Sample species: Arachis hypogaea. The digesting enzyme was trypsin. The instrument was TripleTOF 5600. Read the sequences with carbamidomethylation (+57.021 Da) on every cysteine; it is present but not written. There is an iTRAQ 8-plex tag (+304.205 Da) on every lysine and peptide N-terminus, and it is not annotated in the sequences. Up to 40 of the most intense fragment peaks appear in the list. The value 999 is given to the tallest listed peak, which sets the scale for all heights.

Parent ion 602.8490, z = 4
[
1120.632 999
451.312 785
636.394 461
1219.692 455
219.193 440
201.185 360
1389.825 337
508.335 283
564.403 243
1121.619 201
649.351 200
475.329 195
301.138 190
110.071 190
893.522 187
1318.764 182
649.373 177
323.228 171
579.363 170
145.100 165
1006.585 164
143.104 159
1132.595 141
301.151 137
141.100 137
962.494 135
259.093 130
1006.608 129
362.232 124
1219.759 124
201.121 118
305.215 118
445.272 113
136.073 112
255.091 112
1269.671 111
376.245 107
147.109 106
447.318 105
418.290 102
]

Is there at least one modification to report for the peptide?
None.

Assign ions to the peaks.
y1 (451.31) | y2 (508.34) | y3 (579.36) | y4 (636.39) | b5 (893.52) | b6 (1006.61) | b7 (1120.63) | b8 (1219.69) | b9 (1318.76) | b10 (1389.83)

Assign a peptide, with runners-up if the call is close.
* RPSTFLNVVALGNVGAGK	99%

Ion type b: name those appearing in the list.
b5, b6, b7, b8, b9 and b10.

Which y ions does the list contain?
y1, y2, y3 and y4.

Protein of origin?
dynamin GTPase (Ahy_A08g040720, A0A445C0J8), residues 34 to 51; number of other genes with the same peptide: 3.

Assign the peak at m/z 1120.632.
The ion b7 gives the peak at m/z 1120.632; it corresponds to the first 7 residues (RPSTFLN), charge 1+.